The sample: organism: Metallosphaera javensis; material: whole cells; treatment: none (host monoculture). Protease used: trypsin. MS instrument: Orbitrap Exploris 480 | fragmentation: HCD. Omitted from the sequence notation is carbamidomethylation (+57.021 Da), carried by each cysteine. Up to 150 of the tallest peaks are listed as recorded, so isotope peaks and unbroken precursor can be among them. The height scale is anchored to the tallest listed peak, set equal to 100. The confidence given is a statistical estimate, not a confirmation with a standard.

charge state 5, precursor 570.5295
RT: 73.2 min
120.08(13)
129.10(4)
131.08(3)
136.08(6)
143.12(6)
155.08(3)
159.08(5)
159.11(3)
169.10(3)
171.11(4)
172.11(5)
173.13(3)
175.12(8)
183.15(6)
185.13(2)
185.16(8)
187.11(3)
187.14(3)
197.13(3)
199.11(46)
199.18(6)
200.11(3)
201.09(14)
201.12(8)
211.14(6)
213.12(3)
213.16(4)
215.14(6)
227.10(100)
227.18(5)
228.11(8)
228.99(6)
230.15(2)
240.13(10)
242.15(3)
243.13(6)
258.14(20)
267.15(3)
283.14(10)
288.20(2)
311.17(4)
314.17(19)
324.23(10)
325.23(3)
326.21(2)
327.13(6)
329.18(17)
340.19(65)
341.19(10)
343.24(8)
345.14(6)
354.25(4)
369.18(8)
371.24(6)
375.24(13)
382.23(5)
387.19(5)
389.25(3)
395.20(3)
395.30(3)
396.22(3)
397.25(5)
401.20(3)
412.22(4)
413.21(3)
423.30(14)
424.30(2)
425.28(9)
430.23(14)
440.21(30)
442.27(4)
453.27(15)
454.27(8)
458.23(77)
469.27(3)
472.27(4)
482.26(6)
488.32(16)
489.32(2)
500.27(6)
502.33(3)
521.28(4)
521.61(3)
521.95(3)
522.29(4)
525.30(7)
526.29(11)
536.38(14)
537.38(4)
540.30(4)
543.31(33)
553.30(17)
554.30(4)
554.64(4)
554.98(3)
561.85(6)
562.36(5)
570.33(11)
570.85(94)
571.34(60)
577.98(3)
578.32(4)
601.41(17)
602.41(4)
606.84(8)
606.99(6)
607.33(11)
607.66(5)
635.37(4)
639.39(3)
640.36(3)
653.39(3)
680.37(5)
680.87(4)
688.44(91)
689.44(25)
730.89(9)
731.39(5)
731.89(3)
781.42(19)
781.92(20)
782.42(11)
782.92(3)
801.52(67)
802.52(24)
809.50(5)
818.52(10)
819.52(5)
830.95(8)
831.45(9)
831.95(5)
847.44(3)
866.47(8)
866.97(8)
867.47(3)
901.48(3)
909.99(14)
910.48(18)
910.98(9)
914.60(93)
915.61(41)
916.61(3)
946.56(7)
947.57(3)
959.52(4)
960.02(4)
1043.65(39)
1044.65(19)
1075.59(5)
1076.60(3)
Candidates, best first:
1. PVLVLPGQIVSAITTFHEHGLHILTR, probability 65%
2. VPLVLPGQIVSAITTFHEHGLHILTR, probability 10%
3. other, probability 25%
Precursor neutral mass: 2847.611 Da
Annotated peaks (best match): [(175.12, "y1"), (389.25, "y3"), (502.33, "y4"), (639.39, "y5"), (809.50, "y7"), (946.56, "y8"), (606.84, "y10^2+"), (680.37, "y11^2+"), (730.89, "y12^2+"), (781.42, "y13^2+"), (521.28, "y13^3+"), (197.13, "b2"), (371.24, "y3-H2O"), (601.41, "b6-H2O"), (120.08, "imm. F"), (521.61, "y13^3+ M+1"), (521.95, "y13^3+ M+2"), (602.41, "b6-H2O M+1"), (680.87, "y11^2+ M+1"), (731.39, "y12^2+ M+1"), (731.89, "y12^2+ M+2"), (781.92, "y13^2+ M+1"), (782.42, "y13^2+ M+2"), (782.92, "y13^2+ M+3"), (947.57, "y8 M+1")]